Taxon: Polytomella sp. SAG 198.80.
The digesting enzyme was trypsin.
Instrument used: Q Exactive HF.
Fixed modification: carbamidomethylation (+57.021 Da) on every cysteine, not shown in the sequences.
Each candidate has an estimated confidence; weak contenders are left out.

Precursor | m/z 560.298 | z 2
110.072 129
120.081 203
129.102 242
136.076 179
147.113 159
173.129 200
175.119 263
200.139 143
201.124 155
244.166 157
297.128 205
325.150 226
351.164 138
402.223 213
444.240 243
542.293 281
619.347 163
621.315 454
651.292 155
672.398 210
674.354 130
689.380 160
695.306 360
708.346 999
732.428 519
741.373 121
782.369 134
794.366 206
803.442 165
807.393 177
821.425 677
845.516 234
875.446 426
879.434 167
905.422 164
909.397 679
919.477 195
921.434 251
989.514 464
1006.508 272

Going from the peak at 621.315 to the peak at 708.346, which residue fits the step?
Gap: 87.031 | Match: serine (S) | Residue mass: 87.032

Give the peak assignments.
m/z 175.12: y1 +R
m/z 621.32: y5
m/z 708.35: y6 +S
m/z 821.43: y7 +L
m/z 1006.51: y9 +GQ
m/z 120.08: imm F

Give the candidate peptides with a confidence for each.
LGQLSGNQFR - 99%

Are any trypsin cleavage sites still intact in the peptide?
No.

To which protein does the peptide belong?
TRUD domain-containing protein (PPAR00522_LOCUS14943, A0A7S0V542, Polytomella parva), residues 414 to 423.

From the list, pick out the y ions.
y1, y5, y6, y7 and y9.